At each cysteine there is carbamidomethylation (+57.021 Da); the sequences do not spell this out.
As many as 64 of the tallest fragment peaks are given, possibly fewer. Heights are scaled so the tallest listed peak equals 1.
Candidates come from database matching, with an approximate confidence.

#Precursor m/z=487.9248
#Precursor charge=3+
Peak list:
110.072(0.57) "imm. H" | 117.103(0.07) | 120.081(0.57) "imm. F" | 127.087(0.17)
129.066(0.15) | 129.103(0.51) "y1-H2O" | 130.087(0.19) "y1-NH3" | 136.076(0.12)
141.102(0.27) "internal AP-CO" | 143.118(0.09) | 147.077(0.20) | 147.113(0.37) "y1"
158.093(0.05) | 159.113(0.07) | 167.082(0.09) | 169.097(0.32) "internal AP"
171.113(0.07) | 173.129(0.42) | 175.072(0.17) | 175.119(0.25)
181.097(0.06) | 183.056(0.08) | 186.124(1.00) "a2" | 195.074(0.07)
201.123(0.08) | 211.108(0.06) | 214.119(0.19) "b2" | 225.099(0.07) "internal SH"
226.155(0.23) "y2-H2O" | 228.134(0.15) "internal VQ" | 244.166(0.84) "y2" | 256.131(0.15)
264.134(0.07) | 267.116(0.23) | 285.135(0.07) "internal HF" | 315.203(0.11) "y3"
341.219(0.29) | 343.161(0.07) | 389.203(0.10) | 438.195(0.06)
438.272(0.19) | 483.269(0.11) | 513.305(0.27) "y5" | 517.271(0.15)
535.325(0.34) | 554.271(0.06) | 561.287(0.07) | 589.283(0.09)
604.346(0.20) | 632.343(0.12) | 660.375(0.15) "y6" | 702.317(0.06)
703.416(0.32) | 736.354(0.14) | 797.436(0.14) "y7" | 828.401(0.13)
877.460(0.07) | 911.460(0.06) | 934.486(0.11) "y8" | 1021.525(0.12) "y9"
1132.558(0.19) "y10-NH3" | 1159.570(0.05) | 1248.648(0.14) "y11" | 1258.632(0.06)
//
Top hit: NVVQSHHFPTAPK
Posterior probability: 99%
Modified residues: none | Calculated mass: 1460.7524 Da | Precursor error: +0.1 ppm | Share of listed intensity explained: 55% | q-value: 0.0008 | Order taken from the database: N1-V2, V3-Q4, P9-T10

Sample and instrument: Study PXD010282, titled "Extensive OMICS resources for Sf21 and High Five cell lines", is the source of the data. The study covers Spodoptera frugiperda and Trichoplusia ni. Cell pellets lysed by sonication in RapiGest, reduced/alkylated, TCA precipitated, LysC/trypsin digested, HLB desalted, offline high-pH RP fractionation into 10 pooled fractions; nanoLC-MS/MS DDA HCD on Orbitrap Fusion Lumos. The sample: strain: Sf21; material: cells; extract: tryptic peptides, high pH reversed-phase prefractionated; method: MaxQuant Andromeda peak list, HCD FTMS. Peptides were generated by digestion with trypsin. Charge deconvolution was applied to those fragments whose charge was readable.